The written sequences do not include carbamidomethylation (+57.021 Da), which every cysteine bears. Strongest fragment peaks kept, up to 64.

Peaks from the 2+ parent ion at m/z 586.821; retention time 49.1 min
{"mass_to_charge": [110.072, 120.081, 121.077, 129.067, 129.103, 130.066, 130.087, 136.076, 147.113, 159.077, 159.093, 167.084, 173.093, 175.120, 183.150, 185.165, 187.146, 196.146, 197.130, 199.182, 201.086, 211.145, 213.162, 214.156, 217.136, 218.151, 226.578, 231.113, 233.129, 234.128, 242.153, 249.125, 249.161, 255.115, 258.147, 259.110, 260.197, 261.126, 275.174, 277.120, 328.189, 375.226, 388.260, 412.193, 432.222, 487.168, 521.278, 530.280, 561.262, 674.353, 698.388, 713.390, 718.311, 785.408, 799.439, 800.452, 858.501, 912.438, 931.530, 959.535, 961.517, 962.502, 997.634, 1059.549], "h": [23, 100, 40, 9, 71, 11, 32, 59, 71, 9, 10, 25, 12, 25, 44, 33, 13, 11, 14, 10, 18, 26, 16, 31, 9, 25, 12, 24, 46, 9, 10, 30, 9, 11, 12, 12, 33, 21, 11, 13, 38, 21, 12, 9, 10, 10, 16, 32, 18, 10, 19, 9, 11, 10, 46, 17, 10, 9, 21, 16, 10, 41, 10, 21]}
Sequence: LPYTYFLQK
P(correct): 99%
Also possible: none found
Modified residues: none; Explained intensity: 43%; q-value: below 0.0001
Explained peaks: 120.081: immonium F, 129.103: y1-H2O+, 130.087: y1-NH3+, 136.076: immonium Y, 147.113: y1+, 183.150: a2+, 211.145: b2+, 258.147: y2-NH3+, 275.174: y2+, 388.260: y3+, 521.278: y8-H2O++, 530.280: y8++, 698.388: y5+, 799.439: y6+, 962.502: y7+, 1059.549: y8+

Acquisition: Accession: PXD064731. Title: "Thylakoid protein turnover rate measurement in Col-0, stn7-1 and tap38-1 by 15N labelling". Organism: Arabidopsis thaliana. Enzyme: trypsin. Spectra were recorded on Orbitrap Exploris 240 using HCD fragmentation.